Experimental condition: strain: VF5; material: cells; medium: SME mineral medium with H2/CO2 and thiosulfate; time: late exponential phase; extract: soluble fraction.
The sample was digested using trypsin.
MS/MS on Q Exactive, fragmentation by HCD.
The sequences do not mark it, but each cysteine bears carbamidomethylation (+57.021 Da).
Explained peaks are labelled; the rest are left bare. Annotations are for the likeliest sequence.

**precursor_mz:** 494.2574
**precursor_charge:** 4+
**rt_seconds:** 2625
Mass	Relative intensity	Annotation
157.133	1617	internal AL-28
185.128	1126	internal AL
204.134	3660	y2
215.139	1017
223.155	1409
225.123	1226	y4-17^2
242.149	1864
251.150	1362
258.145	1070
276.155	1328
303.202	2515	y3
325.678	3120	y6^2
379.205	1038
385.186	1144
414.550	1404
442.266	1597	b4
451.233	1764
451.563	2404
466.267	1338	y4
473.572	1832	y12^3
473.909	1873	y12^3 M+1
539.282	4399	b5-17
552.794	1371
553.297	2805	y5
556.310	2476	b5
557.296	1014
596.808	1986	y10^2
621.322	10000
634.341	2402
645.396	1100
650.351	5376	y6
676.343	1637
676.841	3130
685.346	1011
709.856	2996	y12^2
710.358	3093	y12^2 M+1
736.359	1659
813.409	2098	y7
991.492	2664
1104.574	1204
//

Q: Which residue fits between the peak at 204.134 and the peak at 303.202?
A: The match is valine (V): gap 99.068, residue mass 99.068.

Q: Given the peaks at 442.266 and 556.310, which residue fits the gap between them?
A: They sit 114.044 apart, and that matches asparagine (N) (residue mass 114.043).

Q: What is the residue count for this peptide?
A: 17 residues.

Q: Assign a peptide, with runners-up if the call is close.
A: {"KALENPENHKYPSYVGK": "99%"}
Likely co-fragmented peptide: IQHIDELTKEEK [z=3] - b2 242.149, y2 276.155, y5 634.341, b6 736.359, y8 991.492, y9 1104.574